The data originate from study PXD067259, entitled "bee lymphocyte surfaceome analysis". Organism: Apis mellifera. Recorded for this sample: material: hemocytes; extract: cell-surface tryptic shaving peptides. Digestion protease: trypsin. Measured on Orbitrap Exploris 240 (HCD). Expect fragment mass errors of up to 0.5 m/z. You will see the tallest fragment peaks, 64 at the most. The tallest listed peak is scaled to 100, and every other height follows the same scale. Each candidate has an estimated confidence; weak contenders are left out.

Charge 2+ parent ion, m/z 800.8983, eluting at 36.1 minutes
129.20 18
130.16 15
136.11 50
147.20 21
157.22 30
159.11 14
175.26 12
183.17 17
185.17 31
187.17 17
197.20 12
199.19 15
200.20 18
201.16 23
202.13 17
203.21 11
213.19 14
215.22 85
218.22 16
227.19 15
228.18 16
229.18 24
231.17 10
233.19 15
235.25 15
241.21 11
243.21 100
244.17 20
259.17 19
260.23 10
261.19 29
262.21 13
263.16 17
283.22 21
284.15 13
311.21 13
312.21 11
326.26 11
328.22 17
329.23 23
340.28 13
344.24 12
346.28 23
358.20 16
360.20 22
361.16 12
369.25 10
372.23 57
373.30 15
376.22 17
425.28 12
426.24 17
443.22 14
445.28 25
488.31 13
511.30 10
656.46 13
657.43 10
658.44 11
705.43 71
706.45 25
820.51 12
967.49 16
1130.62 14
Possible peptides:
* LEEVYFDPYVQAK: secure, 99%
Chemical formula: C76H109N15O23; Calculated monoisotopic mass: 1599.7821 Da; Precursor error: -0.0 ppm; Backbone bonds with an ion: 10 of 12; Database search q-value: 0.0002; Precursor neutral mass: 1599.782 Da; Residues whose order the peaks leave open: L1-E2, P8-Y9
Peak annotations:
147.20 y1
218.22 y2
346.28 y3
445.28 y4
705.43 y6
820.51 y7
967.49 y8
1130.62 y9
243.21 b2
372.23 b3
129.20 y1-H2O
200.20 y2-H2O
201.16 y2-NH3
328.22 y3-H2O
329.23 y3-NH3
215.22 a2
344.24 a3
443.22 a4
136.11 imm. Y
373.30 b3 13C
706.45 y6 13C